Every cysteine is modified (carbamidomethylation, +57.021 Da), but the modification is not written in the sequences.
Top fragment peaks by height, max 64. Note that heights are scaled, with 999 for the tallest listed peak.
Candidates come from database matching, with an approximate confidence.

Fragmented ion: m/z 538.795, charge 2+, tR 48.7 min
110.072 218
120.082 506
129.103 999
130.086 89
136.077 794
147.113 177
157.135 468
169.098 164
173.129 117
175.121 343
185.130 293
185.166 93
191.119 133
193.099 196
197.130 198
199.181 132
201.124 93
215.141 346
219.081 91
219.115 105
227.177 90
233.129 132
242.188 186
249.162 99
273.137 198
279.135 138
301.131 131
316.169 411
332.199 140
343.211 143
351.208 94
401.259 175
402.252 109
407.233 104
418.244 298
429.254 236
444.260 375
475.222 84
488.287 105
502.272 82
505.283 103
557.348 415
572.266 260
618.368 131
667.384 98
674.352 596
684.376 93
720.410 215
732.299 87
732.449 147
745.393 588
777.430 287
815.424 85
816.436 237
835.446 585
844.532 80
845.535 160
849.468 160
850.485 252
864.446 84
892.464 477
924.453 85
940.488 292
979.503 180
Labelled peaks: {"147.113": "y1 +K", "488.287": "y4 +NNL", "674.352": "y6 +GE", "745.393": "y7 +A", "892.464": "y8 +F", "185.130": "b2 +AL", "332.199": "b3 +F", "129.103": "y1-H2O", "130.086": "y1-NH3", "242.188": "y2-H2O", "157.135": "a2", "120.082": "imm F"}
What it could be:
- ALFAGENNLK: confident, 99%
PTMs: none
Calculated mass: 1075.5662 Da
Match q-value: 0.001
Precursor neutral mass: 1075.575 Da

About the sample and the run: The digesting enzyme was trypsin. Acquisition: HCD on Orbitrap Fusion Lumos.